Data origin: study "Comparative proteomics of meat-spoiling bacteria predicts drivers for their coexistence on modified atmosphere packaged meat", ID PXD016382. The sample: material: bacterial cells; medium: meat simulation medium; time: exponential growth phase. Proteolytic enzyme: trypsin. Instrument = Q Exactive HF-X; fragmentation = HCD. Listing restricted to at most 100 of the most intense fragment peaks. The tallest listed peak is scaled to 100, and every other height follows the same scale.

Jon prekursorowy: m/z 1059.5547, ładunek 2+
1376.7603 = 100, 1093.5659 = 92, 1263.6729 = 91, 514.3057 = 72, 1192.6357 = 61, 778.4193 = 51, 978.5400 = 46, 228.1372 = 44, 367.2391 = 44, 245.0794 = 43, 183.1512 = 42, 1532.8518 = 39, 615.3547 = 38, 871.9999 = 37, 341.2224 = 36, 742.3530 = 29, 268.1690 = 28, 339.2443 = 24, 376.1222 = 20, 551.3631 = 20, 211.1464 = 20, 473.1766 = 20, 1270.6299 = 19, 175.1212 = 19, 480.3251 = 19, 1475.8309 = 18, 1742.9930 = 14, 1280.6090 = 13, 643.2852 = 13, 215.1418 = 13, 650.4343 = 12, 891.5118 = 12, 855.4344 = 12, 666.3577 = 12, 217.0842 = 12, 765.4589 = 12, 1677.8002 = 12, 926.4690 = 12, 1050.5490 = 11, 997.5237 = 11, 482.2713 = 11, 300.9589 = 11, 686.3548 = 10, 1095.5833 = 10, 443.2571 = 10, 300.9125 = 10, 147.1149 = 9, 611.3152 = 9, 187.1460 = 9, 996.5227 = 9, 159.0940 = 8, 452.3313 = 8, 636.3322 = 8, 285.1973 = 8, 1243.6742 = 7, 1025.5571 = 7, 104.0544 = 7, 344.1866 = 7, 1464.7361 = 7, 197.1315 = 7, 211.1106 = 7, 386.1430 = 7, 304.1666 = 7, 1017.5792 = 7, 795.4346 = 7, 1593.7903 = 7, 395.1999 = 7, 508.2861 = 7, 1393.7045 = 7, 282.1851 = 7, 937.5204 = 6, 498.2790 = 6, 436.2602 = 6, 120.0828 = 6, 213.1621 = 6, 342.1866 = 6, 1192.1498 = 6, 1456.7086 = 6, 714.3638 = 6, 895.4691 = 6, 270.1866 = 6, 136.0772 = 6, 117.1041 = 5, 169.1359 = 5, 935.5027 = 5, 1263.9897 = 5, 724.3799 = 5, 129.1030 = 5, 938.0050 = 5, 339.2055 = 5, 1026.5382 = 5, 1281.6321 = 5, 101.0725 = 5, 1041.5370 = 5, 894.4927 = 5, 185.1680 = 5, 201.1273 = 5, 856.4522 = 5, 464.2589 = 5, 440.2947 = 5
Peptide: DEMPIGVLAVDSIYTPIER
Conf.: 0.99
Modifications: none; Bond coverage: 16 of 18; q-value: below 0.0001; Source protein: DNA-directed RNA polymerase subunit alpha (rpoA, A0AB35G077); Position in protein: 157-175; Neutral mass: 2117.095 Da
Peak annotations: 1376.7603 is y12; 1093.5659 is y9; 1263.6729 is y11; 514.3057 is y4; 1192.6357 is y10; 778.4193 is y6; 978.5400 is y8; 367.2391 is PIGV internal; 245.0794 is b2; 183.1512 is PI-CO internal; 1532.8518 is y14; 615.3547 is y5; 871.9999 is y16++; 742.3530 is b7; 268.1690 is PIG internal; 376.1222 is b3; 551.3631 is PIGVLA internal; 211.1464 is PI internal; 473.1766 is b4; 175.1212 is y1; 480.3251 is PIGVL internal; 1475.8309 is y13; 1742.9930 is y16; 643.2852 is b6; 891.5118 is y7; 855.4344 is b8; 217.0842 is a2; 926.4690 is b9; 1050.5490 is parent-H2O++; 104.0544 is M immonium; 304.1666 is y2; 937.5204 is y17++; 213.1621 is VL internal; 342.1866 is MPI internal; 270.1866 is IGV internal; 136.0772 is Y immonium; 185.1680 is VL-CO internal; 201.1273 is SI internal
Looks chimeric with: VQLVGDDFFVTNTQYLEK, 2+, precursor 1058.54. Ions: 147.1149 is y1; 228.1372 is b2; 341.2224 is b3; 440.2947 is b4; 895.4691 is y7; 1095.5833 is y9